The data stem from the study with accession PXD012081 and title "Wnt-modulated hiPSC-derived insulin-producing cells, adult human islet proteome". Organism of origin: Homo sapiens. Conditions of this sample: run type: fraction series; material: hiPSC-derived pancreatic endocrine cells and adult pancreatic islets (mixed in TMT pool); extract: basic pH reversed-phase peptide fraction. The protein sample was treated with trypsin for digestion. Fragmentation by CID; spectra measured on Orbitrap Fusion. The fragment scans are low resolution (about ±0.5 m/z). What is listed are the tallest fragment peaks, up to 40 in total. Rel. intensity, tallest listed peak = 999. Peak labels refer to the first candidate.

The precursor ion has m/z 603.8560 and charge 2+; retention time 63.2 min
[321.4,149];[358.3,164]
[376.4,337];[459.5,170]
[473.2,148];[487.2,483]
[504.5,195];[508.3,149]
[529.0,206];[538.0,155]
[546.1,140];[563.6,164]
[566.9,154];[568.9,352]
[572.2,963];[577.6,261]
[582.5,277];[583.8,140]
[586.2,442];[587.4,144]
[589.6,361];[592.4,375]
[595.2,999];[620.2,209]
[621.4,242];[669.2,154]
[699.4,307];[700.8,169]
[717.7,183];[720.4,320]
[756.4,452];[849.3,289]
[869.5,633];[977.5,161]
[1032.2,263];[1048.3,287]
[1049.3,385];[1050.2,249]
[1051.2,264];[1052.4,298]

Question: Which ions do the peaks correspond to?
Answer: {"b1": 358.3, "b2": 487.2, "y4": 508.3, "b3": 586.2, "b3+i": 587.4, "precursor-H2O^2": 595.2, "y5": 621.4, "b4": 699.4, "y6": 720.4, "b5": 756.4, "y7": 849.3, "b6": 869.5}

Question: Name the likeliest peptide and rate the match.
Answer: [TMT6plex]-QEVLGLYR
Chance of being right: 99%

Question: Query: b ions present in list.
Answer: b1, b2, b3, b4, b5 and b6.

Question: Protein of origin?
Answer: LYR motif-containing protein 1 (LYRM1, O43325), residues 7 to 14.

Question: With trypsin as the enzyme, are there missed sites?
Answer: Missed cleavages: none.